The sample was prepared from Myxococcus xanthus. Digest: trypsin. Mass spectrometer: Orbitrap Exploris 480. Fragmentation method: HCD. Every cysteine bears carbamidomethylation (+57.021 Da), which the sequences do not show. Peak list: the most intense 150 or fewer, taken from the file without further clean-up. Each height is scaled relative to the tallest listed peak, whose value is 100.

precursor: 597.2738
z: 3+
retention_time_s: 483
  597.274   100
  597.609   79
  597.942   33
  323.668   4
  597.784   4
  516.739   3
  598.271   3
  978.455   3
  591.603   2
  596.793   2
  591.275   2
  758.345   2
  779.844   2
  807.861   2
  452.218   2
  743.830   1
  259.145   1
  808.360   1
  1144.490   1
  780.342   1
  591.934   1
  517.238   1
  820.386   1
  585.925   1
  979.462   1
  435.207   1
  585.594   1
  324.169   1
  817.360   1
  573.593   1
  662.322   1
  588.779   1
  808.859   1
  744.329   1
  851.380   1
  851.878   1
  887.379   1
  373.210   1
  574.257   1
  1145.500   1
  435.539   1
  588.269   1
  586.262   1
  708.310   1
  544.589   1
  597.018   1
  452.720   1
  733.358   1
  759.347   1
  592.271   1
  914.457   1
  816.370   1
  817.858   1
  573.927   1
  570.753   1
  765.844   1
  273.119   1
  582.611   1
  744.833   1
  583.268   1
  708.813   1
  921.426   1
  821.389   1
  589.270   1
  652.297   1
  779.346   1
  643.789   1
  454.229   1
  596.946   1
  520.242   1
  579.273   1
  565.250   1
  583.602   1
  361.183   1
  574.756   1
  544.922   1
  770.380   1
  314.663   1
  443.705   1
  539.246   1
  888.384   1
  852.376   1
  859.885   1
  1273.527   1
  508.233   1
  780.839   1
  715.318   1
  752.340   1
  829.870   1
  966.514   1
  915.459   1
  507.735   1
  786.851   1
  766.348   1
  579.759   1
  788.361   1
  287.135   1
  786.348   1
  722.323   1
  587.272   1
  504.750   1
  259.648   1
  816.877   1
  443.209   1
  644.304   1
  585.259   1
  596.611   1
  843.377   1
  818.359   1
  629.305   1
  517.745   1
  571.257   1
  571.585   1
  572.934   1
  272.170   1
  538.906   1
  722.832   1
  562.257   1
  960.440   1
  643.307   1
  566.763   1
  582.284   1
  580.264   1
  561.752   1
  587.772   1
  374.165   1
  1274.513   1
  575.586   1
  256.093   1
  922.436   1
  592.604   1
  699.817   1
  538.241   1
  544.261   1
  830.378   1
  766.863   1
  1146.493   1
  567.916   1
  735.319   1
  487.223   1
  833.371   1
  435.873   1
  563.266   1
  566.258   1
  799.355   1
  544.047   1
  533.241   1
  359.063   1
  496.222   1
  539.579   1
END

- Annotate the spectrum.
  361.18 (y3 +EGR) | 259.15 (y4^2 +R) | 323.67 (y5^2 +E) | 452.22 (y7^2 +QE) | 516.74 (y8^2 +E) | 574.26 (y9^2 +D) | 652.30 (y10^2 +R) | 752.34 (y12^2 +AE) | 816.37 (y14^2 +GA) | 859.89 (y15^2 +S) | 573.59 (y15^3) | 287.14 (b4) | 487.22 (b6 +AE) | 643.31 (b7 +R) | 758.35 (b8 +D) | 887.38 (b9 +E) | 508.23 (b10^2 +Q) | 1144.49 (b11 +E) | 1273.53 (b12 +E) | 715.32 (b13^2 +R) | 779.84 (b14^2 +E) | 629.31 (y5-17) | 314.66 (y5-18^2) | 443.21 (y7-18^2) | 443.71 (y7-17^2) | 507.74 (y8-18^2) | 565.25 (y9-18^2) | 643.79 (y10-17^2) | 708.31 (y11-17^2) | 743.83 (y12-17^2) | 779.35 (y13-17^2) | 807.86 (y14-17^2) | 851.38 (y15-17^2) | 799.36 (b15-18^2) | 591.28 (p-18^3) | 597.27 (p^3) | 259.65 (y4^2 iso1) | 324.17 (y5^2 iso1) | 452.72 (y7^2 iso1) | 517.24 (y8^2 iso1) | 517.75 (y8^2 iso2) | 573.93 (y15^3 iso1) | 574.76 (y9^2 iso1) | 591.60 (p-18^3 iso1) | 591.93 (p-18^3 iso2) | 592.27 (p-18^3 iso3) | 597.61 (p^3 iso1) | 597.94 (p^3 iso2) | 598.27 (p^3 iso3) | 708.81 (y11-17^2 iso1) | 744.33 (y12-17^2 iso1) | 744.83 (y12-17^2 iso2) | 759.35 (b8 iso1) | 780.34 (b14^2 iso1) | 780.84 (b14^2 iso2) | 808.36 (y14-17^2 iso1) | 808.86 (y14-17^2 iso2) | 816.88 (y14^2 iso1) | 851.88 (y15-17^2 iso1) | 852.38 (y15-17^2 iso2) | 888.38 (b9 iso1) | 1145.50 (b11 iso1) | 1146.49 (b11 iso2)

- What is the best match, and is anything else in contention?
  ASGAAERDEQEEREGR
Estimated confidence: near certain, 99%
Lower-ranked matches: n/a